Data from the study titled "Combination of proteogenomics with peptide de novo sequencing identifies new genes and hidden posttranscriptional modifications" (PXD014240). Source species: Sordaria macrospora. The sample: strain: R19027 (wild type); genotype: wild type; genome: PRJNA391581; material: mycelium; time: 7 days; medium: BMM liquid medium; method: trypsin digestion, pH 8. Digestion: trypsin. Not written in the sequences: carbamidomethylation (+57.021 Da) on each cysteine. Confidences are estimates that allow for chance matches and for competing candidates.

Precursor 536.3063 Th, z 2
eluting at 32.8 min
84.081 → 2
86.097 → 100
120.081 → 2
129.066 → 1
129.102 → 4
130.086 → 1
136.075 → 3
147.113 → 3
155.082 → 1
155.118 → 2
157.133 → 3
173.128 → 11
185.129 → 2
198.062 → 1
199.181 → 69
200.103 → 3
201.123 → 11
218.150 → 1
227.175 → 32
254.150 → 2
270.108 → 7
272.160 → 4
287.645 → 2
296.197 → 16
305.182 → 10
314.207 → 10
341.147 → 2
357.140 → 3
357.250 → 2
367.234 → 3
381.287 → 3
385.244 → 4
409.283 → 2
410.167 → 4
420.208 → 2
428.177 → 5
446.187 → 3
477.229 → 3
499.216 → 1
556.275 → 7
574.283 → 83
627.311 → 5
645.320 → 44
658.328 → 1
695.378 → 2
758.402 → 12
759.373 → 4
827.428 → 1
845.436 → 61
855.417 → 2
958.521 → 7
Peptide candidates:
#1 ILSIAPGDSAK	99%
Chemical formula: C47H82N12O16
Theoretical neutral mass: 1070.5972 Da
Error: +0.8 ppm
Matched intensity: 92%
Bonds covered: 10 of 10
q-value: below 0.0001
Measured neutral mass: 1070.598 Da
Peak labels: 86.097 is immonium L/I, 574.283 is y6, 199.181 is a2, 845.436 is y9, 645.320 is y7, 227.175 is b2, 296.197 is b3-H2O, 758.402 is y8, 201.123 is y2-NH3, 314.207 is b3, 305.182 is y3, 958.521 is y10, 556.275 is y6-H2O, 270.108 is internal-PGD, 627.311 is y7-H2O, 428.177 is internal-PGDSA, 385.244 is internal-LSIA, 272.160 is internal-SIA, 129.102 is y1-H2O, 147.113 is y1, 477.229 is y5, 157.133 is internal-IA-CO, 357.140 is internal-PGDS, 420.208 is y4, 287.645 is y6++, 409.283 is b4-H2O, 84.081 is immonium K-NH3, 185.129 is internal-IA, 254.150 is internal-SIA-H2O, 341.147 is internal-APGD, 155.082 is internal-PG, 218.150 is y2, 130.086 is y1-NH3, 827.428 is y9-H2O